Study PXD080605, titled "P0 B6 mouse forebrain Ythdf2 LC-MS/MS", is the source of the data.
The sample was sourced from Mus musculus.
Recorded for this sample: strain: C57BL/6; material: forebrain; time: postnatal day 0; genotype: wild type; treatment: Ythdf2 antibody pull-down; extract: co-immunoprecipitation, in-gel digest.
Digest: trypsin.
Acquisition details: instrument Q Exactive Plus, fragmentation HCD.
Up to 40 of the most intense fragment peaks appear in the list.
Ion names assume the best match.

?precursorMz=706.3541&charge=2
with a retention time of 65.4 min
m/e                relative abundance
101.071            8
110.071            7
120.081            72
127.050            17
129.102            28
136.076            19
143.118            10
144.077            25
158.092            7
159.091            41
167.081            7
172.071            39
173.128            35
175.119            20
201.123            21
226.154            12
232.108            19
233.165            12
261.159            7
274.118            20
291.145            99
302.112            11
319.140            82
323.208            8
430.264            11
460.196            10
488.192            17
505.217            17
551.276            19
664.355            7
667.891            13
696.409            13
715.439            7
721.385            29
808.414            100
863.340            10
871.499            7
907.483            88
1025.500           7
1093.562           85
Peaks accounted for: 175.119 y(1) +R, 551.276 y(5), 664.355 y(6) +L, 721.385 y(7) +G, 808.414 y(8) +S, 907.483 y(9) +V, 1093.562 y(10) +W, 172.071 b(1) +(+57.02)-N, 319.140 b(2) +F, 505.217 b(3) +W, 158.092 y(1)-NH3, 302.112 b(2)-NH3, 488.192 b(3)-NH3, 144.077 a(1), 291.145 a(2), 173.128 LS-CO internal, 201.123 LS internal, 120.081 immonium F, 159.091 immonium W
Peptide candidates:
1. (+57.02)-NFWVSGLSSTTR	more likely than not
Neutral mass: 1410.694 Da